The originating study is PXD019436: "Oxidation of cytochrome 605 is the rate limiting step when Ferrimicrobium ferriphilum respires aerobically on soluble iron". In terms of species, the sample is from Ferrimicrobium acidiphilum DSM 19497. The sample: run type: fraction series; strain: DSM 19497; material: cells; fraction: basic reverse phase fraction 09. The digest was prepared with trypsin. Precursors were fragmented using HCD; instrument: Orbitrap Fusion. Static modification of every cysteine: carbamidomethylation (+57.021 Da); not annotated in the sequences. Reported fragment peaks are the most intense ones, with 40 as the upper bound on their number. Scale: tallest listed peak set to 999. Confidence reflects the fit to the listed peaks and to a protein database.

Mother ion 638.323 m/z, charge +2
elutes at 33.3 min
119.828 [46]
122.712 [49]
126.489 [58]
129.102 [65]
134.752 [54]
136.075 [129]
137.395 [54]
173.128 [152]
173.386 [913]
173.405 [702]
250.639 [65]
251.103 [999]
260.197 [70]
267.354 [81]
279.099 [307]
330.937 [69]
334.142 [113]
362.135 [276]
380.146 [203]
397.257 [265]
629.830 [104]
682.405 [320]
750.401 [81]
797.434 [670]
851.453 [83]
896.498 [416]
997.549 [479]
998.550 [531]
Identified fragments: 129.102: y1-H2O+ | 136.075: immonium Y | 251.103: a2+ | 260.197: y2+ | 279.099: b2+ | 362.135: b3-H2O+ | 380.146: b3+ | 397.257: y3+ | 682.405: y5+ | 797.434: y6+ | 896.498: y7+ | 997.549: y8+ | 998.550: y8+ 13C
Proposed peptide: DYTVDWVHLK
Reliability: confident, 99%
Modifications: none; Backbone bonds with an ion: 6 of 9; Protein's organism: Ferrimicrobium acidiphilum